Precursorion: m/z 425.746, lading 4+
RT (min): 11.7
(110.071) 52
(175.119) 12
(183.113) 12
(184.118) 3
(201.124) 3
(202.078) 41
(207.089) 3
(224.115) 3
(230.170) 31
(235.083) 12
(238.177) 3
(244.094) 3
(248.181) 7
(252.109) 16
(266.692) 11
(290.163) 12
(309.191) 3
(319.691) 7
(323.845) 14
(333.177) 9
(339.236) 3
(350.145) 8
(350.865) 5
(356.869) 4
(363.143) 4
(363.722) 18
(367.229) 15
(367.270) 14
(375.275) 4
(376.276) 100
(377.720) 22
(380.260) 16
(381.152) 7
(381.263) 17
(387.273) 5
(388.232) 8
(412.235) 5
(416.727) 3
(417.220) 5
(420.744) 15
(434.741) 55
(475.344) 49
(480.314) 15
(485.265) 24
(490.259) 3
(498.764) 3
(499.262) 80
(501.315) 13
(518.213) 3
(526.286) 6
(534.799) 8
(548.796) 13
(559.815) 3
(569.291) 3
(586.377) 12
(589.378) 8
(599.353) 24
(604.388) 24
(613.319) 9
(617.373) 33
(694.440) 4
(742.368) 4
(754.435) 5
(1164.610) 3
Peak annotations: 376.276 is y1, 499.262 is b6²⁺, 434.741 is b5²⁺, 110.071 is H immonium, 475.344 is y2, 617.373 is b3, 230.170 is whole tag, 604.388 is y3, 377.720 is b4²⁺, 252.109 is internal HN, 367.229 is b1, 480.314 is b2, 548.796 is b7²⁺, 586.377 is y3-H2O, 290.163 is b5³⁺, 613.319 is b8²⁺, 333.177 is b6³⁺, 589.378 is a3, 381.152 is internal HNE, 754.435 is b4, 363.143 is internal HNE-H2O, 244.094 is internal NE, 490.259 is b6-H2O²⁺, 224.115 is internal HN-CO, 518.213 is internal HHNE, 339.236 is a1, 309.191 is b3²⁺, 184.118 is b1²⁺, 238.177 is y2²⁺
Candidate peptides:
  [TMT6plex]-HLHHNEVEVK[TMT6plex], high
Modifications: a TMT 6/10/11-plex tag on the N-terminus and a TMT 6/10/11-plex tag on K10 | Chemical formula: C70[13C]8H124N20[15N]2O20 | Theoretical neutral mass: 1698.9571 Da | Bond coverage: 9 of 9 | Precursor neutral mass: 1698.955 Da | Termini: one end was not made by the enzyme | Residues the ladder does not order: none

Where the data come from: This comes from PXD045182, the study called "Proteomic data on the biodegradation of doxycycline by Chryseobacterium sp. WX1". The specimen is from Chryseobacterium sp. P567. Conditions of this sample: strain: WX1; material: cells; time: 24 h; medium: doxycycline degradation medium. Proteins were subjected to digestion with trypsin. For these measurements the instrument was Orbitrap Exploris 480 and fragmentation was done by HCD.